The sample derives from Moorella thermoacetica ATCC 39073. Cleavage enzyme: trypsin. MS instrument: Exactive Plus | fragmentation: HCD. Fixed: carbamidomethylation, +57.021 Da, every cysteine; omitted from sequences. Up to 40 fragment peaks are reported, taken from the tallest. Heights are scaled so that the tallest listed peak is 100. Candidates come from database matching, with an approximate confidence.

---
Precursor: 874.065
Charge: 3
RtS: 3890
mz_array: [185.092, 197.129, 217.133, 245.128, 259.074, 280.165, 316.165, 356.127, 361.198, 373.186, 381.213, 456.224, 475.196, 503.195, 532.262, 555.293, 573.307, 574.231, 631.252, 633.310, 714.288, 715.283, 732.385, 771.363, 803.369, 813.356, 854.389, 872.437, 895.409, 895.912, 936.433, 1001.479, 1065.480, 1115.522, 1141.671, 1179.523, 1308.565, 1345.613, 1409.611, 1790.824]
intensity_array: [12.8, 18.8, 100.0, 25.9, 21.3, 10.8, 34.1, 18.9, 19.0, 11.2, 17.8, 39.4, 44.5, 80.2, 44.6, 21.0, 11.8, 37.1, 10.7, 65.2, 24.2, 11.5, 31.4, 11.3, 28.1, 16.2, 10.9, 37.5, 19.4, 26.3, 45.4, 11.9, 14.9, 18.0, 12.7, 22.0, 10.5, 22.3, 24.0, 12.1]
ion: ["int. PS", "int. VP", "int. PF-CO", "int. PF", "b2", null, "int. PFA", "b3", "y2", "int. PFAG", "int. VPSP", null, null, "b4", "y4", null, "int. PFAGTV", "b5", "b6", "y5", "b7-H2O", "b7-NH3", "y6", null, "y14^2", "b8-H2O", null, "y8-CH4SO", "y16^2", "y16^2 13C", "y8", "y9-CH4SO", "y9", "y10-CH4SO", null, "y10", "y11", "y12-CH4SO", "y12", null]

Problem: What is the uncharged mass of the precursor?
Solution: 2619.173 Da, where the mass equals 3 times (m/z − 1.00728).

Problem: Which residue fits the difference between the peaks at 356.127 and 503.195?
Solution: The gap amounts to 147.068; the matching residue is phenylalanine (F) at residue mass 147.068.

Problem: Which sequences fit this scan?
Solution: [Gln->pyro-Glu]-QM[Oxidation]PFAGTVPSPVTENEGM[Oxidation]VTGNWR (99%)

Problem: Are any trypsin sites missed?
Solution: No missed cleavages.